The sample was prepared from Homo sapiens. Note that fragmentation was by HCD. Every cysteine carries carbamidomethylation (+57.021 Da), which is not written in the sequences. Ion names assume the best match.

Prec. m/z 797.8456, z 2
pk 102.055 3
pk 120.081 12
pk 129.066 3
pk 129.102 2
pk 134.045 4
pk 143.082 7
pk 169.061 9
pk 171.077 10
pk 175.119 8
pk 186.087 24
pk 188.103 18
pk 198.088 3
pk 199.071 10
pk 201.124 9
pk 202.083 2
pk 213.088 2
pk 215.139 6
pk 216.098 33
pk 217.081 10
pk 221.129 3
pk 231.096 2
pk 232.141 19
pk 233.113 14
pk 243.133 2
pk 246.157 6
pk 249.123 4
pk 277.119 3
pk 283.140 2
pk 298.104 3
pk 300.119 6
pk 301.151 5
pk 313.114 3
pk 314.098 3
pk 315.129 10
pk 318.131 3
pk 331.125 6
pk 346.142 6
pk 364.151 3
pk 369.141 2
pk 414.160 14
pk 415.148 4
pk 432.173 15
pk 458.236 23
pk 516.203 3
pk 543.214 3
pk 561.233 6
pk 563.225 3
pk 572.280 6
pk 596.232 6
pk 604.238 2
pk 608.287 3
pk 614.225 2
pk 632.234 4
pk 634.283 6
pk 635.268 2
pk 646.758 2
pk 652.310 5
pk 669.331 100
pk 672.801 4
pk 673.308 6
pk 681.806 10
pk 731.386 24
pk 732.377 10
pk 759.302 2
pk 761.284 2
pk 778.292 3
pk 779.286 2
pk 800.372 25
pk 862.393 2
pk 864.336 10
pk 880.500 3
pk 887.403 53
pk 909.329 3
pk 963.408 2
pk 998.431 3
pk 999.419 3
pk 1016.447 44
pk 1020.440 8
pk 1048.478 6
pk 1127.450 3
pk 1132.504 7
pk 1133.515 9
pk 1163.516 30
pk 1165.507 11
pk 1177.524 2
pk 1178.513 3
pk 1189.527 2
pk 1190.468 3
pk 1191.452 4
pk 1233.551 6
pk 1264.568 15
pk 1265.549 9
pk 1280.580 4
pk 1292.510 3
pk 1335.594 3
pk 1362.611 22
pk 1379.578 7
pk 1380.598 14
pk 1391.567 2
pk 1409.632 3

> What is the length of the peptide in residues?
It has 14 residues.

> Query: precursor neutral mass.
From (m/z − 1.00728) × 2 we get 1593.677 Da.

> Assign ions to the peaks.
102.055 (imm(E)), 120.081 (imm(F)), 175.119 (y1), 188.103 (a2), 198.088 (b2-H2O), 199.071 (b2-NH3), 216.098 (b2), 217.081 (internal-TD), 221.129 (internal-TF-CO), 232.141 (y2), 249.123 (internal-TF), 277.119 (internal-FE), 300.119 (internal-TDT-H2O), 313.114 (b3-H2O), 314.098 (b3-NH3), 318.131 (internal-TDT), 331.125 (b3), 346.142 (internal-DTF-H2O), 364.151 (internal-DTF), 414.160 (b4-H2O), 415.148 (b4-NH3), 432.173 (b4), 458.236 (y4), 561.233 (b5-H2O), 572.280 (y5), 652.310 (y6-NH3), 669.331 (y6), 778.292 (b7-NH3), 800.372 (y7), 887.403 (y8), 909.329 (b8-NH3), 998.431 (y9-H2O), 999.419 (y9-NH3), 1016.447 (y9), 1163.516 (y10), 1264.568 (y11)

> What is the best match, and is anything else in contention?
  NTDTFESMPNPEGR - very strong, 99%

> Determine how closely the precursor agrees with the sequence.
The computed m/z is 797.8437; the error is therefore +2.3 ppm.

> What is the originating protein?
Receptor tyrosine-protein kinase erbB-2 (ERBB2, P04626), residues 275 to 288.

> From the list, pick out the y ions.
y1, y2, y4, y5, y6, y7, y8, y9, y10 and y11.

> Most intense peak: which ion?
m/z 669.331 represents y6, namely the last 6 residues (PNPEGR), charge 1+.